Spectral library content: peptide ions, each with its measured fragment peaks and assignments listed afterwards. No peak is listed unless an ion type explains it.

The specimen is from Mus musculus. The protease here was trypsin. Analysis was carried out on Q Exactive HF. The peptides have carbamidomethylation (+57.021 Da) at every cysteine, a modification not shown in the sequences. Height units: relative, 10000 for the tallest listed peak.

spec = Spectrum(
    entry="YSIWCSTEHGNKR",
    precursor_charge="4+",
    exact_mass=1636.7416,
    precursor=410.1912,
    mz=[110.071, 133.043, 136.075, 159.091, 161.092, 171.076, 173.128, 175.119, 183.113, 189.087, 201.122, 223.107, 251.102, 306.171, 346.175, 361.687, 370.692, 412.211, 421.216, 455.728, 464.732, 474.277, 535.742, 536.235, 544.748, 550.264, 611.335, 629.274, 637.787, 740.376, 841.423],
    I=[1937, 1841, 10000, 4871, 381, 490, 3320, 2234, 422, 431, 1053, 1377, 1248, 3337, 1346, 1385, 944, 590, 1797, 1218, 5308, 3352, 626, 867, 2371, 465, 2534, 531, 663, 886, 490],
    ion=["Imm-H", "Imm-C(cam)", "Imm-Y", "Imm-W", "internal ST-28", "internal ST-18", "internal SI-28", "y1", "internal SI-18", "internal ST", "internal SI", "a2", "b2", "y5^2+", "b3-18", "y6-18^2+", "y6^2+", "y7-18^2+", "y7^2+", "y8-18^2+", "y8^2+", "y4", "y9-18^2+", "y9-17^2+", "y9^2+", "b4", "y5", "y10-17^2+", "y10^2+", "y6", "y7"]
)
Reliability: very high, 99%

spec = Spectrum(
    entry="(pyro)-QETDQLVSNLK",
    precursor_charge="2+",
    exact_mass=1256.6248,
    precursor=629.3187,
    mz=[101.071, 129.102, 130.086, 147.113, 187.107, 189.087, 199.071, 202.082, 213.086, 217.082, 228.134, 241.081, 242.150, 244.092, 260.196, 301.150, 314.134, 315.165, 324.119, 327.129, 342.129, 345.140, 357.212, 374.239, 392.239, 414.233, 439.145, 444.244, 457.155, 461.271, 474.182, 560.339, 567.203, 585.214, 673.423, 680.286, 698.297, 784.454, 801.484, 899.477, 916.512],
    I=[765, 1481, 844, 2296, 578, 479, 446, 1364, 526, 2421, 824, 1400, 218, 1713, 1825, 883, 461, 478, 748, 1063, 2059, 2610, 427, 1533, 739, 602, 1608, 531, 3257, 10000, 1869, 7773, 1262, 3052, 5142, 442, 2043, 1521, 1090, 409, 780],
    ion=["Imm-Q", "y1-18", "y1-17", "y1", "internal VS", "internal TD-28", "internal TD-18", "internal SN", "a2", "internal TD", "internal NL", "b2", "internal QL", "internal DQ", "y2", "internal VSN", "a3", "internal SNL", "b3-18", "internal TDQ-18", "b3", "internal TDQ", "y3-17", "y3", "y7-18^2+", "internal LVSN", "b4-18", "y4-17", "b4", "y4", "internal ETDQ", "y5", "b5-18", "b5", "y6", "b6-18", "b6", "y7-17", "y7", "y8-17", "y8"]
)
Reliability: very high, 99%

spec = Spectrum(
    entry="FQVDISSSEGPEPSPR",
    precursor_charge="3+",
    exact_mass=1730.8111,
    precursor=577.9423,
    mz=[101.071, 102.055, 120.081, 175.119, 228.631, 259.107, 272.172, 276.134, 284.123, 341.679, 359.203, 375.202, 456.256, 490.229, 567.290, 585.294, 682.352, 739.371],
    I=[516, 2290, 5034, 1293, 440, 390, 538, 3499, 1436, 1991, 422, 501, 10000, 1130, 394, 1351, 3848, 4746],
    ion=["Imm-Q", "Imm-E", "Imm-F", "y1", "y4^2+", "b2-17", "y2", "b2", "internal EGP", "y6^2+", "y3", "b3", "y4", "b4", "y5-18", "y5", "y6", "y7"]
)
Reliability: very high, 99%

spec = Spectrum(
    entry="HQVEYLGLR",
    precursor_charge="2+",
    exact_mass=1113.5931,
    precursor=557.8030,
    mz=[101.071, 102.055, 110.071, 136.075, 158.092, 175.119, 248.113, 249.098, 266.124, 345.224, 347.182, 365.191, 458.307, 480.268, 548.798, 621.371, 750.413, 849.482, 960.514, 977.541],
    I=[316, 602, 10000, 925, 522, 2019, 701, 2194, 3333, 574, 652, 319, 644, 1001, 579, 1385, 2104, 6299, 759, 4250],
    ion=["Imm-Q", "Imm-E", "Imm-H", "Imm-Y", "y1-17", "y1", "b2-18", "b2-17", "b2", "y3", "b3-18", "b3", "y4", "y8-18^2+", "precursor-18^2+", "y5", "y6", "y7", "y8-17", "y8"]
)
Reliability: very high, 99%

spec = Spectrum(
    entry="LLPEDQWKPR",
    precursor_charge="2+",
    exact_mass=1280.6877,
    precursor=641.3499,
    mz=[175.119, 199.107, 199.180, 227.102, 227.175, 272.171, 342.129, 400.265, 415.219, 470.187, 470.735, 479.740, 519.259, 519.753, 528.266, 584.807, 586.344, 656.267, 714.402, 784.360, 812.401, 829.430, 958.473, 1038.497, 1055.524],
    I=[257, 603, 2778, 644, 657, 1316, 651, 451, 431, 311, 113, 394, 301, 331, 10000, 511, 560, 250, 753, 201, 115, 1255, 763, 124, 4087],
    ion=["y1", "internal PE-28", "a2", "internal PE", "b2", "y2", "internal PED", "y3", "y6^2+", "internal PEDQ", "y7-18^2+", "y7^2+", "y8-18^2+", "y8-17^2+", "y8^2+", "y9^2+", "y4", "internal PEDQW", "y5", "internal PEDQWK", "y6-17", "y6", "y7", "y8-17", "y8"]
)
Reliability: very high, 99%